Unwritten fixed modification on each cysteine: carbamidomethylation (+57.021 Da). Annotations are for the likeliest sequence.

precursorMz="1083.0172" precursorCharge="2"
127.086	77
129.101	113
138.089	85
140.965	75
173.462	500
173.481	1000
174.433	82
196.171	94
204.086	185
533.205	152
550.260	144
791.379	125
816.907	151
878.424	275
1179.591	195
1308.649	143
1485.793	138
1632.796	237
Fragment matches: y8 878.424, y15 1632.796, y11 1179.591, b5 533.205, y15²⁺ 816.907, y5 550.260, y1-H2O 129.101
Potential peptides:
1. TGMENPLDQSTISLQMGTNK: weak, 60%
Precursor neutral mass: 2164.020 Da

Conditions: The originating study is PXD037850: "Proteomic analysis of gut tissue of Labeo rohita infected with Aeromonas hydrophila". Sample origin: Labeo rohita. Sample conditions: material: intestine tissue; treatment: vehicle (PBS injection); time: 48 hours post infection. Enzyme: trypsin. Instrument: Orbitrap Fusion (fragmentation by HCD).